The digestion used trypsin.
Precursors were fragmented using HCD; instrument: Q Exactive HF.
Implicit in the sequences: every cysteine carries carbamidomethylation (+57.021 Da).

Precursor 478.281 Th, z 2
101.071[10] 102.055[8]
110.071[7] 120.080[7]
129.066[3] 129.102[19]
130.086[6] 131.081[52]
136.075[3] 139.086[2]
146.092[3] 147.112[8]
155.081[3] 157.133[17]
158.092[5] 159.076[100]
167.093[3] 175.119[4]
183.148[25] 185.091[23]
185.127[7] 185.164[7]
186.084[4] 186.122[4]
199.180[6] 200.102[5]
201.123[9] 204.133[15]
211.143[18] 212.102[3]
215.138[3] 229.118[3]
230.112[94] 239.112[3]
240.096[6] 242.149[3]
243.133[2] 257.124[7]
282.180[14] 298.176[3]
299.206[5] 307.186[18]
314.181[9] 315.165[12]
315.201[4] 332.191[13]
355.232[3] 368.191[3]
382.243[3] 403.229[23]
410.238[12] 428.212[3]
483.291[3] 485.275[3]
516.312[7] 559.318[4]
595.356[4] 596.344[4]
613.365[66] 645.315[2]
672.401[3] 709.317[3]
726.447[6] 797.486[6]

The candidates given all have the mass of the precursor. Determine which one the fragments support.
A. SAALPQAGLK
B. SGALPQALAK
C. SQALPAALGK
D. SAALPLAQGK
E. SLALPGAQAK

It is D, SAALPLAQGK. b and y ion matches: 8 for A, 1 for B, 2 for C, 11 for D and 2 for E.

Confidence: near certain
Identified fragments: 159.076 [b2]; 230.112 [b3]; 613.365 [y6]; 131.081 [a2]; 183.148 [int. LP-CO]; 403.229 [y4]; 129.102 [y1-H2O]; 307.186 [y6^2]; 211.143 [int. LP]; 157.133 [int. AL-CO]; 204.133 [y2]; 282.180 [int. ALP]; 332.191 [y3]; 410.238 [int. PLAQ]; 315.165 [y3-NH3]; 101.071 [imm(Q)]; 314.181 [y3-H2O]; 147.112 [y1]; 185.127 [int. AL]; 516.312 [y5]; 257.124 [int. AQG]; 797.486 [y8]; 726.447 [y7]; 130.086 [y1-NH3]; 200.102 [int. AQ]; 186.122 [y2-H2O]; 212.102 [b3-H2O]